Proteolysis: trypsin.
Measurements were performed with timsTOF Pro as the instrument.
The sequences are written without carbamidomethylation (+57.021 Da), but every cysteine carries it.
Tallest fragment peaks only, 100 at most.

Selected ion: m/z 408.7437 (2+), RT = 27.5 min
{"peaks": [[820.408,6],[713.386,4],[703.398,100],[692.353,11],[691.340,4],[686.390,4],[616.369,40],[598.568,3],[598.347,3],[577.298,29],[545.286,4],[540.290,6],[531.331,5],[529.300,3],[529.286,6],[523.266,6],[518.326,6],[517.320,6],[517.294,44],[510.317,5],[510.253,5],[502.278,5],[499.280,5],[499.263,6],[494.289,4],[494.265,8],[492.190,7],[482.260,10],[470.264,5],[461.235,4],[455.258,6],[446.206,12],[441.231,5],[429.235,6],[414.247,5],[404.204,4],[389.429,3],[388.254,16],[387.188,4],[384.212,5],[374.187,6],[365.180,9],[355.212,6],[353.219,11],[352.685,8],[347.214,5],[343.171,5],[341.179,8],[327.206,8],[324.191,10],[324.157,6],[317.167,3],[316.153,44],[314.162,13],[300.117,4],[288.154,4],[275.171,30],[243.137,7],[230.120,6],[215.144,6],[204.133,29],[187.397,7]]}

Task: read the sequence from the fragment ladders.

Converting the precursor at m/z 408.7437 (2+) to neutral mass gives 815.473 Da.

y ions, from the C-terminus, starting at water plus a proton (19.018):
y2 204.133: +185.115 = a gap that may be G + K (this step gives no order)
y3 275.171: +71.038 = A
y4 388.254: +113.083 = L/I
y5 517.294: +129.040 = E
y6 616.369: +99.075 = V
y7 703.398: +87.029 = S
Subtract the last y ion from the whole peptide (MH+): 113.08 = L/I

From these steps alone: LSVELA[185.115]. Leu and Ile weigh the same, so both are written L.

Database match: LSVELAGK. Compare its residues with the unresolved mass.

- GK: calculated 185.116, observed 185.115
Whole peptide: calculated 815.475 Da, measured 815.473.

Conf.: almost certain
Marked peaks: {"204.133": "y2", "275.171": "y3", "316.153": "internal SVE", "388.254": "y4", "429.235": "b4", "499.280": "y5-H2O", "517.294": "y5", "598.347": "y6-H2O", "616.369": "y6", "703.398": "y7"}